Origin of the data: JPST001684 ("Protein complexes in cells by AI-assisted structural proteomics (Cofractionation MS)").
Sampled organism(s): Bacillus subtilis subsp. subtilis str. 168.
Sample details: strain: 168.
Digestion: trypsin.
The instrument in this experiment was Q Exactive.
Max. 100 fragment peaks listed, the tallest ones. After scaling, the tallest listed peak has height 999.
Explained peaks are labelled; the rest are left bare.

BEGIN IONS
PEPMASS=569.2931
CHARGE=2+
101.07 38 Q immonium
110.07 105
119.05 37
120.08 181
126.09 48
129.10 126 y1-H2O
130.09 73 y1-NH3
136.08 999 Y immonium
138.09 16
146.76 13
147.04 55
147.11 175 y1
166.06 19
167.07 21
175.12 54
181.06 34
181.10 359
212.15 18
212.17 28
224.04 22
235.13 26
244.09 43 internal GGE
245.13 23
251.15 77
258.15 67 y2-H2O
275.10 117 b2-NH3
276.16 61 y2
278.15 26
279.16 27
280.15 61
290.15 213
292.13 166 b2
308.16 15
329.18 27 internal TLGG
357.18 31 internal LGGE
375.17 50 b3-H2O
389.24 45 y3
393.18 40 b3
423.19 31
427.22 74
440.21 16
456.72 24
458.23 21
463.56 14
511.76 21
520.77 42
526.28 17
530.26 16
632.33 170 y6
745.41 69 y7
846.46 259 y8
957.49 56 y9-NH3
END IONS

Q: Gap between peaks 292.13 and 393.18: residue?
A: The gap equals 101.05 and corresponds to threonine (T), which has a residue mass of 101.05.

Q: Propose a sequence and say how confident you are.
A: YQTLGGEIEK
Reliability: almost certain

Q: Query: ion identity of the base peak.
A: The m/z 136.08 peak is Y immonium, meaning the immonium ion of tyrosine.

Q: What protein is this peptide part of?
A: Uncharacterized protein YceH (yceH, O34833), residues 124 to 133.